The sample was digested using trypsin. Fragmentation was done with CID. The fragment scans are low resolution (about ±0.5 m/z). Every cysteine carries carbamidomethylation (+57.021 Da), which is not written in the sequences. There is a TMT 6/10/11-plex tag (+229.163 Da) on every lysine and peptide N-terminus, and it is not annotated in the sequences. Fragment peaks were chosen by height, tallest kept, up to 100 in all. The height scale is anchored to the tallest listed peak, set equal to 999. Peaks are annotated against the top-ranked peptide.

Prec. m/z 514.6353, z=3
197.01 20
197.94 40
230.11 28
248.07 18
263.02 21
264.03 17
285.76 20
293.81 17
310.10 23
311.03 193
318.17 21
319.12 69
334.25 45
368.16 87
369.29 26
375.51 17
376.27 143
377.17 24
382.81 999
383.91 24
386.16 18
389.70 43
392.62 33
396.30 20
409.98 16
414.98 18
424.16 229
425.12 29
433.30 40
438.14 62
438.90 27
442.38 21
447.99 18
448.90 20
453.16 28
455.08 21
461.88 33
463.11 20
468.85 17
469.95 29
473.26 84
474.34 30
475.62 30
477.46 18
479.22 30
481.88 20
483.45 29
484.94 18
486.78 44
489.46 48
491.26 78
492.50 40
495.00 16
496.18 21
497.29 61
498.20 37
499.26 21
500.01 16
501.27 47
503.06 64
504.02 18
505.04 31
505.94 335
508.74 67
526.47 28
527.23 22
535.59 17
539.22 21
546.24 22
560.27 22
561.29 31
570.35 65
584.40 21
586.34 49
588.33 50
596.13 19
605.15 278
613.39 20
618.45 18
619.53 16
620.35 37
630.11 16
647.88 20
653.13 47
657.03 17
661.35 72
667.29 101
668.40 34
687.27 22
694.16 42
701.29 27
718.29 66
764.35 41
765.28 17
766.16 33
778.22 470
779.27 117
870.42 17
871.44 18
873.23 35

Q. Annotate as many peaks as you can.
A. 376.27 is y1; 473.26 is y2; 570.35 is y3; 667.29 is y4; 764.35 is y5; 382.81 is y5^2+; 491.26 is y7^2+; 561.29 is b3; 778.22 is b5; 377.17 is y1 isotope; 474.34 is y2 isotope; 668.40 is y4 isotope; 765.28 is y5 isotope; 779.27 is b5 isotope

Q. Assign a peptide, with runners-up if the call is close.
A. AFIGCPPPPK
Confidence in the match: very strong, 99%

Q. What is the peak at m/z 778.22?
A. Peak at m/z 778.22, assigned b5: the first 5 residues (AFIGC), charge 1+.

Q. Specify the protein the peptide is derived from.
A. Complement receptor type 2 (CR2, P20023), residues 847 to 856.

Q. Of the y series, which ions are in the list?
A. y1, y2, y3, y4, y5 and y7.

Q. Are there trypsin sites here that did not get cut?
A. No missed cleavages.